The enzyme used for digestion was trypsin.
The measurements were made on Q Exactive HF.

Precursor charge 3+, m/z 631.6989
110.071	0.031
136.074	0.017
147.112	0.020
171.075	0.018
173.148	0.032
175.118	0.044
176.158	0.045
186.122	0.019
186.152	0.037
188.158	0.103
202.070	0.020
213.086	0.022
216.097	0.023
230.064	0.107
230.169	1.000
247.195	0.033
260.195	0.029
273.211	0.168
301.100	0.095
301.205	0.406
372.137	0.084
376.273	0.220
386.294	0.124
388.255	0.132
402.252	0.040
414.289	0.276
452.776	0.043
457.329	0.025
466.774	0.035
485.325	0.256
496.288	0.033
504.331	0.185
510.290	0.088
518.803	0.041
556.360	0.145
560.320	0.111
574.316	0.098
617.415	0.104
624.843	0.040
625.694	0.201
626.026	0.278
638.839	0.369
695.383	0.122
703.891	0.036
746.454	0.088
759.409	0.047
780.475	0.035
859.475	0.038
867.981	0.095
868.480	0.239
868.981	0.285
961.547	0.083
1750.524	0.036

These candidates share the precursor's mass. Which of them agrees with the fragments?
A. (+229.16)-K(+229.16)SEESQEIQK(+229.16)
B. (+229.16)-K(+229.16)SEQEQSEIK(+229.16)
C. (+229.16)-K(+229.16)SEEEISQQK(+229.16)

Option A, (+229.16)-K(+229.16)SEESQEIQK(+229.16).

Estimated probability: 99%
Fragment matches: 230.169: intact tag | 638.839: b7^2 | 626.026: parent-NH3^3 | 376.273: y1 | 625.694: parent-H2O^3 | 504.331: y2 | 695.383: b8^2 | 617.415: y3 | 574.316: b6^2 | 510.290: b5^2 | 746.454: y4 | 961.547: y6 | 759.409: b9^2 | 402.252: b3^2 | 466.774: b4^2